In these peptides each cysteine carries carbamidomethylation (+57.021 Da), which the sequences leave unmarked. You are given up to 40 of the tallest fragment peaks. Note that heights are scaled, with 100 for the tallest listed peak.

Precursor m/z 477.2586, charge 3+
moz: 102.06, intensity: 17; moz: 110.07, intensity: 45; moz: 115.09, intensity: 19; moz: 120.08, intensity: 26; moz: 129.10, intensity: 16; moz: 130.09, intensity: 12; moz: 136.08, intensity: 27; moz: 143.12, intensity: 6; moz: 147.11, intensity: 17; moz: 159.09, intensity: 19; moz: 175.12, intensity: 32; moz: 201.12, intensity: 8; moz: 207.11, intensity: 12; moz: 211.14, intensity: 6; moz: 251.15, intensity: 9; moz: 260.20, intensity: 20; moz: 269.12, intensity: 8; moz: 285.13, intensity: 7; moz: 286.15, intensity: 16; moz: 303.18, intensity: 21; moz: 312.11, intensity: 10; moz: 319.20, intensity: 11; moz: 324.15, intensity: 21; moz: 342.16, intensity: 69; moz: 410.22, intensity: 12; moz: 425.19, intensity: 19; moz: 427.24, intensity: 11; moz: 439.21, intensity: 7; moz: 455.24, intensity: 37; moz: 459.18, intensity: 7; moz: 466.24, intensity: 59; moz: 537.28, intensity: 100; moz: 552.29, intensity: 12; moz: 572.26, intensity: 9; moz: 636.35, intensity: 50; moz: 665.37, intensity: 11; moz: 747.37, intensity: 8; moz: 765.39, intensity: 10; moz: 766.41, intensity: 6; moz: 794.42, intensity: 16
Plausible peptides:
1) GFHLPLEVAYQR, 99%
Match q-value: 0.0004
Protein: Plectin (Plec, P30427)
Position in protein: 3955-3966
Protein's organism: Rattus norvegicus
Neutral mass: 1428.754 Da
Specificity: one end was not made by the enzyme
Explained peaks:
175.12,y1
303.18,y2
466.24,y3
537.28,y4
636.35,y5
765.39,y6
342.16,b3
455.24,b4
552.29,b5
665.37,b6
794.42,b7
286.15,y2-NH3
747.37,y6-H2O
324.15,b3-H2O
427.24,a4
211.14,int. LP
251.15,int. HL
285.13,int. FH
102.06,immonium E
110.07,immonium H
120.08,immonium F
136.08,immonium Y

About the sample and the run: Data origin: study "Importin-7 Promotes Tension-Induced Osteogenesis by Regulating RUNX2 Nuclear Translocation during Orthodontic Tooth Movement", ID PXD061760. The sample was taken from Rattus norvegicus. BMSCs after 24 h cyclic tensile strain lysed in IP buffer; immunoprecipitation with anti-IPO7 or IgG on Protein A/G magnetic beads; LC-MS/MS on Q Exactive with HCD fragmentation. Experimental condition: material: bone marrow mesenchymal stem cells (lysate); pull-down: IgG control; extract: immunoprecipitate. Digested with trypsin. The spectra were recorded on Q Exactive. Fragment peaks have been charge-reduced to 1+ wherever their charge could be determined.